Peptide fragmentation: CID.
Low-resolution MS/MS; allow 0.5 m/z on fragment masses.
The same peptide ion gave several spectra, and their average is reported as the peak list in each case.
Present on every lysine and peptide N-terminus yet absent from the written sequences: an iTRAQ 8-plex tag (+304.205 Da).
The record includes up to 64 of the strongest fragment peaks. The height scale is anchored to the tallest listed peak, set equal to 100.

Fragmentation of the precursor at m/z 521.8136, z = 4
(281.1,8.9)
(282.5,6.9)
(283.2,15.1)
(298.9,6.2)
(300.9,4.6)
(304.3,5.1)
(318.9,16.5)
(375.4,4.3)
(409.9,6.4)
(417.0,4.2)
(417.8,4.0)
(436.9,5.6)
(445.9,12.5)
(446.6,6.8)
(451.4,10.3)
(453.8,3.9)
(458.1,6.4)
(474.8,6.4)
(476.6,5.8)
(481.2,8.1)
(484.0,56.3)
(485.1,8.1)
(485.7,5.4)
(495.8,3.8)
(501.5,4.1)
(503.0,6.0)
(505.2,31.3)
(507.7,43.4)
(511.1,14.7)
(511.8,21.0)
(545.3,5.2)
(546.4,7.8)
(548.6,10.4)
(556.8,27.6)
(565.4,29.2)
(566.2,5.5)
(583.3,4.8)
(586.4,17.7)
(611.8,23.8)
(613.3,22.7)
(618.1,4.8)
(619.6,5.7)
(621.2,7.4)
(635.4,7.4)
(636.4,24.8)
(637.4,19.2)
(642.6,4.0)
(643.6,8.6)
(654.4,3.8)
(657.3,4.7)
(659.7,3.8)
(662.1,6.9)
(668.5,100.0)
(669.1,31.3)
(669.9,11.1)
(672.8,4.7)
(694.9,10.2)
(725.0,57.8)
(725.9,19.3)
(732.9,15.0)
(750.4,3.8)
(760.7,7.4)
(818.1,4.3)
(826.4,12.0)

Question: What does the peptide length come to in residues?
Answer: Peptide length = 12 residues.

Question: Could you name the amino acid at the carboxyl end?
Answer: Lysine, i.e. K.

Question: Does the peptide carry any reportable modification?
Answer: Modifications to report: none.

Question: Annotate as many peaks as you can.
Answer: 451.4 [y1 +K]; 565.4 [y2 +N]; 283.2 [y2(2+)]; 636.4 [y3 +A]; 318.9 [y3(2+)]; 611.8 [b7(2+)]; 668.5 [b8(2+) +L]; 725.0 [b9(2+) +I]; 760.7 [b10(2+) +A]; 546.4 [a2]

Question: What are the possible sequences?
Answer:
1) IRDLYEQLIANK: near certain

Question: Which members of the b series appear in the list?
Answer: b7, b8, b9 and b10.

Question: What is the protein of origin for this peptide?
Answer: Phosphoribulokinase, chloroplastic (At1g32060, P25697), residues 375 to 386.

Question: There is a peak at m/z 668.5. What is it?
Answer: Peak m/z 668.5 -> b8(2+): the first 8 residues (IRDLYEQL), charge 2+.